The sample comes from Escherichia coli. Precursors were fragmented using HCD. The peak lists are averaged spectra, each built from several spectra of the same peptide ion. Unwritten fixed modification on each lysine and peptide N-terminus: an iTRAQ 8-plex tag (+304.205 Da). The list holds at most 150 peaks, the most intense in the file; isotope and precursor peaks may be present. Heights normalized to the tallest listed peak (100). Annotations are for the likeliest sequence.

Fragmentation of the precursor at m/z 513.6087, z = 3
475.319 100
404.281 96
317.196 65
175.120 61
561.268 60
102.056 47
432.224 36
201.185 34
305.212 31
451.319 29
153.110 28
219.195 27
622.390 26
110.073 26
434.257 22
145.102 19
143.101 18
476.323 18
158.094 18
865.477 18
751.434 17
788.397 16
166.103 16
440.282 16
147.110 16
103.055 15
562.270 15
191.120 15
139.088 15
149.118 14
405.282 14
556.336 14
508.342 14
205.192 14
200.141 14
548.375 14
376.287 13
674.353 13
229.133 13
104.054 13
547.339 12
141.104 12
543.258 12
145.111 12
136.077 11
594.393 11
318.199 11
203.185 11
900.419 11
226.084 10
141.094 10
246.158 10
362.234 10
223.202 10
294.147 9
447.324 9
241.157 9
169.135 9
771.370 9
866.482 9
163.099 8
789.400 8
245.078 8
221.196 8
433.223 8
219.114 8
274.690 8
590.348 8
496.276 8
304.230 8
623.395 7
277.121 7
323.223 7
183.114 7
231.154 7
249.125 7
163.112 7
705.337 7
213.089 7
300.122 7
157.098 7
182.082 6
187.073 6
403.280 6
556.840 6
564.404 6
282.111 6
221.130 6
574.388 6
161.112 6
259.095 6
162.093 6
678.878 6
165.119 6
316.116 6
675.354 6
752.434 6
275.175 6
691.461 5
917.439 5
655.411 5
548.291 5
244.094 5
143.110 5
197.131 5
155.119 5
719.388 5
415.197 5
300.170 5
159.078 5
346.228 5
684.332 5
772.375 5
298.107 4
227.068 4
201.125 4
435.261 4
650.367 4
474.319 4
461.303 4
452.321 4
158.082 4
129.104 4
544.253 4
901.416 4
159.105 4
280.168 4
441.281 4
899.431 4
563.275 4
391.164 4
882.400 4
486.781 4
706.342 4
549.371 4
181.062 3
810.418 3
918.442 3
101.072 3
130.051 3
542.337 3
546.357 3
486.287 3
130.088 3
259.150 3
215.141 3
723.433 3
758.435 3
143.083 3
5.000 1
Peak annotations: 102.056 immonium E | 143.083 int AA | 158.094 y1-NH3 | 159.078 int DA-CO | 175.120 y1 | 187.073 int DA | 191.120 int AF-CO | 219.114 int AF | 226.084 int EN-H2O | 227.068 int ED-H2O | 229.133 y2-NH3 | 244.094 int EN | 245.078 int ED | 246.158 y2 | 249.125 int FE-CO | 277.121 int FE | 298.107 int EDA-H2O | 300.170 y3-NH3 | 305.212 tag ion | 316.116 int EDA | 317.196 y3 | 318.199 y3 iso1 | 376.287 a1 | 391.164 int FEN | 404.281 b1 | 405.282 b1 iso1 | 415.197 y4-NH3 | 432.224 y4 | 433.223 y4 iso1 | 447.324 a2 | 475.319 b2 | 476.323 b2 iso1 | 543.258 y5-H2O | 544.253 y5-H2O iso1 | 561.268 y5 | 562.270 y5 iso1 | 563.275 y5 iso2 | 594.393 a3 | 622.390 b3 | 623.395 b3 iso1 | 674.353 y6 | 675.354 y6 iso1 | 723.433 a4 | 751.434 b4 | 752.434 b4 iso1 | 771.370 y7-NH3 | 772.375 y7-NH3 iso1 | 788.397 y7 | 789.400 y7 iso1 | 865.477 b5 | 866.482 b5 iso1 | 899.431 y8-H2O | 900.419 y8-NH3 | 901.416 y8-NH3 iso1 | 917.439 y8 | 918.442 y8 iso1
Best hit: VAFENIEDAAR, 99%
PTMs: only the fixed ones
Formula: C60[13C]7H107N18[15N]O22
Protein match: Adenosine deaminase (add, P22333)
Residues: 79-89